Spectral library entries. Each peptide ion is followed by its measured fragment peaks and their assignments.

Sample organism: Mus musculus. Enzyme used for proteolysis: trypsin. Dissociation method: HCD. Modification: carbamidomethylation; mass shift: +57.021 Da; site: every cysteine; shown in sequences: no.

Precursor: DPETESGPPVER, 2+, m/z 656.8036
102.055	23	imm. E
110.072	19	?
120.081	17	?
127.087	10	?
129.102	61	?
130.086	15	?
136.076	18	?
147.113	45	?
155.081	26	?
169.134	19	?
175.119	48	y1
177.102	16	?
185.091	28	a2
199.107	10	?
201.123	10	?
213.087	37	b2
216.017	35	?
226.119	10	?
226.155	16	?
227.102	13	?
244.165	18	?
247.107	25	?
254.149	35	?
265.119	12	?
276.170	13	?
280.166	13	?
294.181	100	internal PPV
298.177	13	?
316.150	26	?
337.188	14	?
342.129	29	b3
346.175	63	?
355.198	24	?
364.188	18	?
387.187	30	?
393.249	33	?
413.202	30	?
425.169	13	b4-H2O
434.204	20	?
443.180	11	b4
452.212	30	?
454.301	12	?
470.222	43	?
483.261	11	y4-NH3
494.299	12	?
511.251	11	?
541.286	22	?
551.281	38	?
554.210	12	b5-H2O
569.293	50	?
595.306	16	?
597.336	33	y5
612.334	17	?
622.322	27	?
638.316	16	?
639.282	20	?
639.350	19	?
640.328	43	?
647.309	12	?
654.354	34	y6
741.386	59	y7
870.427	36	y8
971.476	35	y9
1100.521	13	y10
Assignment confidence: 99%

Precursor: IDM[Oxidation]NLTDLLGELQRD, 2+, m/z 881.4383
129.102	31	?
130.086	14	?
136.076	32	?
147.113	20	?
169.133	14	?
171.113	10	?
173.128	24	?
175.119	35	?
183.149	14	?
185.165	13	?
197.128	61	?
199.180	10	?
201.123	26	a2
217.135	10	?
217.303	35	?
226.119	12	?
228.135	10	?
229.117	11	b2
245.129	10	?
262.085	14	?
263.070	14	?
286.140	9	?
310.213	11	?
339.127	10	?
342.180	11	?
359.119	9	?
360.191	100	?
373.172	10	?
377.110	13	internal DM[Oxidation]N
418.204	11	y3
425.242	13	?
445.280	27	?
473.277	39	?
490.194	23	b4
524.309	11	?
531.287	27	y4
540.247	9	?
575.280	13	?
603.278	11	b5
669.400	14	?
717.354	72	y6
727.375	9	?
819.351	11	b7
830.441	46	y7
863.427	29	?
873.409	11	?
914.505	59	?
916.486	13	?
934.447	10	?
943.508	22	y8
1029.514	11	?
1058.551	37	y9
1059.536	18	?
1074.534	20	?
1075.524	32	?
1076.508	16	?
1159.594	72	y10
1175.568	28	?
1176.589	54	?
1177.563	26	?
1272.687	15	y11
1289.655	34	?
1291.677	11	?
1386.693	16	?
Assignment confidence: 99%

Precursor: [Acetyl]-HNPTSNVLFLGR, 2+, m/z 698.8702
110.072	9	imm. H
120.081	25	imm. F
123.117	11	?
129.102	15	?
136.076	11	?
147.113	6	?
152.082	48	a1
166.159	4	?
175.119	11	y1
177.102	11	?
179.093	19	?
180.077	11	b1
187.144	4	?
202.107	32	?
205.097	9	?
207.087	6	?
215.956	7	?
216.123	17	?
231.087	5	?
232.118	4	?
235.083	8	?
244.165	7	?
248.114	20	?
249.096	4	?
262.118	11	?
266.125	11	a2
276.108	31	b2-H2O
276.166	4	?
277.091	14	b2-NH3
284.186	17	?
284.683	4	?
285.183	6	?
294.120	50	b2
298.201	7	?
341.219	15	?
346.149	5	?
381.190	4	?
402.212	4	?
440.287	6	?
452.228	5	?
454.302	11	?
473.310	5	internal VLFL
485.287	14	?
492.296	6	y4
499.300	5	?
526.332	4	?
530.294	7	?
553.368	4	?
598.845	4	?
605.376	6	y5
617.327	10	?
681.348	4	?
689.337	4	?
689.868	13	precursor-H2O^2
732.354	9	?
803.389	19	?
818.483	4	y7
905.522	7	y8
916.477	12	?
987.512	9	?
1006.574	4	y9
1103.620	100	y10
1217.665	14	y11
1228.626	5	?
Assignment confidence: 85%

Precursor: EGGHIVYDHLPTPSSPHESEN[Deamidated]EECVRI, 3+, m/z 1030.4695
216.112	40	?
363.140	16	b4-H2O
381.150	45	b4
466.239	22	a5
494.236	48	b5
504.729	15	b9^2
575.284	15	b6-H2O
593.305	44	b6
628.304	18	?
651.314	12	b12-H2O^2
701.791	14	y11^2
750.327	44	y12^2
756.364	17	b7
805.380	22	y6
853.372	12	b8-H2O
871.387	29	b8
885.882	75	y15^2
907.708	18	?
907.956	13	?
920.418	26	y7
922.965	44	?
941.890	12	?
968.450	18	b18-H2O^2
975.933	14	y17-H2O^2
976.422	12	y17-NH3^2
977.450	17	b18^2
984.934	94	y17^2
987.438	19	?
990.432	18	b9-H2O
992.761	17	?
1008.452	31	b9
1012.470	21	?
1019.131	11	?
1020.979	14	b19^2
1021.475	21	b19^2 13C
1021.949	16	?
1024.454	100	precursor-H2O^3
1041.483	30	y18^2
1049.440	15	y8
1094.524	15	?
1103.511	15	b10-H2O
1110.013	24	y19^2
1110.491	19	?
1121.538	77	b10
1123.524	12	?
1136.489	51	y9
1137.472	17	?
1167.512	21	y20^2
1249.049	41	y21^2
1250.520	11	?
1265.528	31	y10
1298.591	43	y22^2
1301.599	15	?
1319.614	14	b12
1320.637	12	?
1355.116	14	y23^2
1355.596	19	?
1402.580	19	y11
1499.643	35	y12
1572.712	14	?
1770.771	23	y15
1771.729	13	?
1968.839	29	y17
1970.803	16	?
Assignment confidence: 98%